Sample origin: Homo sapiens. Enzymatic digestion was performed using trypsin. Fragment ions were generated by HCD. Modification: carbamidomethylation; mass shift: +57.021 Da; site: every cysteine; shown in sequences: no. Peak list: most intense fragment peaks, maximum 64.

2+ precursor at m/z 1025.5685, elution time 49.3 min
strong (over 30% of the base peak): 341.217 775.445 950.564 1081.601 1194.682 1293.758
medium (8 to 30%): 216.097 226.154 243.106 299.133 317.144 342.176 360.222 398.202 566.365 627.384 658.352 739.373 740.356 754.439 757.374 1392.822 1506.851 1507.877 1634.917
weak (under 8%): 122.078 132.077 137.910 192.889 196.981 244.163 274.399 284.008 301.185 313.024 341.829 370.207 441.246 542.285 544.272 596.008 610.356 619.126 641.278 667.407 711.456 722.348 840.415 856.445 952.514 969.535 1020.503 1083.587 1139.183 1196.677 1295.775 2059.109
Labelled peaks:
950.56 → y(9)
1293.76 → y(12)
1194.68 → y(11)
1081.60 → y(10)
341.22 → y(3)
398.20 → b(4)-H2O
299.13 → b(3)-H2O
757.37 → b(7)
1506.85 → y(14)
243.11 → internal-QN
216.10 → b(2)
342.18 → internal-VQN
566.37 → y(5)
317.14 → b(3)
1392.82 → y(13)
740.36 → b(7)-NH3
739.37 → b(7)-H2O
1634.92 → y(15)
754.44 → y(7)
226.15 → y(2)-H2O
441.25 → internal-VQNV
667.41 → y(6)
641.28 → b(6)-NH3
969.54 → b(9)
544.27 → b(5)
610.36 → internal-PVSTPK
856.45 → b(8)
952.51 → b(18)^2+
244.16 → y(2)
Leading candidate: SQTVQNVVLMPVSTPKPPK
P(correct): 99%
Modified residues: none; Molecular formula: C91H156N24O27S; Mass error: -3.3 ppm; From protein: Glucocorticoid modulatory element-binding protein 1 (GMEB1, Q9Y692); Location: 360-378; Organism: Homo sapiens